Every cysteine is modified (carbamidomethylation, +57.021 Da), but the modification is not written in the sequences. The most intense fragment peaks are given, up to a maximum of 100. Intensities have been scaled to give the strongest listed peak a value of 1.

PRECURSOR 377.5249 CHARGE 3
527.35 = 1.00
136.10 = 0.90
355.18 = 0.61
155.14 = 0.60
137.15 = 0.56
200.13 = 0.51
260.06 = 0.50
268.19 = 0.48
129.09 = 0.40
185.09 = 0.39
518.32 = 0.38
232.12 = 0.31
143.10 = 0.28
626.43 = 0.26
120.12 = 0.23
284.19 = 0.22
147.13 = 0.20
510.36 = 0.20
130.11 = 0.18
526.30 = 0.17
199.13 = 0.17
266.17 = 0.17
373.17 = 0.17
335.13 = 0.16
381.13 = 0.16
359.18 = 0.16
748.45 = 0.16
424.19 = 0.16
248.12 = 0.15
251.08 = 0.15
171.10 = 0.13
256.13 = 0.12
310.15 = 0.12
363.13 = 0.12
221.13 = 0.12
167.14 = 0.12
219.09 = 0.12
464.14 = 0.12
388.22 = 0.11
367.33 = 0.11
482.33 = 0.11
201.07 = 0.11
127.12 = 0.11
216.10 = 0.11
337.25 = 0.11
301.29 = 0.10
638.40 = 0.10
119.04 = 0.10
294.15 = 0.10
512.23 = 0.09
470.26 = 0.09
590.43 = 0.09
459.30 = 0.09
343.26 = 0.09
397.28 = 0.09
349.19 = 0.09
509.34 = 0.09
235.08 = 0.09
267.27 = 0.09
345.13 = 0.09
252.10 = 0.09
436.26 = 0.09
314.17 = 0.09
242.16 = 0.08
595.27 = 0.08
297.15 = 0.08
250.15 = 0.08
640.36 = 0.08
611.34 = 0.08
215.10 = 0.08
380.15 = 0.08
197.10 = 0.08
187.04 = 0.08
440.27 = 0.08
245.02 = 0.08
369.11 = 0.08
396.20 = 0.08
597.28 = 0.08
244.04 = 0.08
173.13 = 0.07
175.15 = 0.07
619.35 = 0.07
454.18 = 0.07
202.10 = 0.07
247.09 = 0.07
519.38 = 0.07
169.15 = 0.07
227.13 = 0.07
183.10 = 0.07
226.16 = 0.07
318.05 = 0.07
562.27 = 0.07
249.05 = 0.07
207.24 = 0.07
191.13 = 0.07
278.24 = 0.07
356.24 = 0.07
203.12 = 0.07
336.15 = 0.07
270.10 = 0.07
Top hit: K[Label:13C(6)15N(2)]EDMTYAVR[Label:13C(6)15N(4)]
Assignment confidence: confident, 99%
Formula: C35[13C]12H77N7[15N]6O16S | Error: -2.5 ppm | Matched intensity: 26% | Bonds covered: 7 of 8 | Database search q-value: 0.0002 | Source protein: Serine/arginine-rich splicing factor 1 (SRSF1, Q07955) | Residues: 165-173 | Taxon: Homo sapiens | Order not fixed by the main ion series: K1-E2
Fragment matches:
| m/z | ion |
|---|---|
| 185.09 | y1 |
| 284.19 | y2 |
| 355.18 | y3 |
| 518.32 | y4 |
| 260.06 | y4^2 |
| 619.35 | y5 |
| 310.15 | y5^2 |
| 266.17 | b2 |
| 381.13 | b3 |
| 512.23 | b4 |
| 167.14 | y1-18 |
| 363.13 | b3-18 |
| 595.27 | b5-18 |
| 424.19 | b7^2 or y7-18^2 |
| 136.10 | Y immonium |
| 356.24 | y3 isotope |
| 519.38 | y4 isotope |

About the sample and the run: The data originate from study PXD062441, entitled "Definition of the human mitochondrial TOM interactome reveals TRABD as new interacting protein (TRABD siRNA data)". The sample comes from Homo sapiens. Conditions of this sample: strain: HEK293 Flp-In T-REx; material: whole cell lysate; medium: SILAC DMEM high glucose with 10% dialyzed FBS; time: 72 h after siRNA transfection; silac mix: TRABD siRNA versus non-targeting siRNA. The digestion used trypsin. The instrument in this experiment was Orbitrap Ascend; ions were fragmented by HCD. Low-resolution MS/MS; allow 0.5 m/z on fragment masses.